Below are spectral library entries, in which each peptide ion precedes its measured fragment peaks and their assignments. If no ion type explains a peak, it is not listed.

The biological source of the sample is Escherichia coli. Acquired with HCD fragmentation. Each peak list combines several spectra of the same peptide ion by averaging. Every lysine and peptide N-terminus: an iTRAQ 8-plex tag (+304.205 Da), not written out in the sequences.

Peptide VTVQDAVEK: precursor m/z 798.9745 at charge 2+
101.072   0.04 [immonium Q]
286.143   0.02 [int DAV]
305.211   0.42 [whole tag]
315.133   0.05 [int QDA]
343.163   0.04 [int VQD]
376.288   0.17 [a1]
404.281   1.00 [b1]
424.245   0.02 [y5-H2O^2]
444.213   0.03 [int TVQD]
451.319   0.49 [y1]
477.333   0.02 [a2]
487.319   0.18 [b2-H2O]
505.330   0.26 [b2]
562.353   0.05 [y2-H2O]
576.405   0.06 [a3]
580.362   0.22 [y2]
586.389   0.10 [b3-H2O]
604.399   0.19 [b3]
679.432   0.10 [y3]
732.458   0.13 [b4]
750.469   0.21 [y4]
789.971   0.05 [parent-H2O^2]
790.471   0.06 [parent-NH3^2]
847.488   0.33 [b5]
865.500   0.11 [y5]
918.522   0.20 [b6]
976.531   0.06 [y6-NH3]
993.555   0.10 [y6]
1017.591   0.13 [b7]
1092.624   0.08 [y7]
1128.622   0.02 [b8-H2O]
1146.631   0.14 [b8]
1193.675   0.26 [y8]
Estimated confidence: secure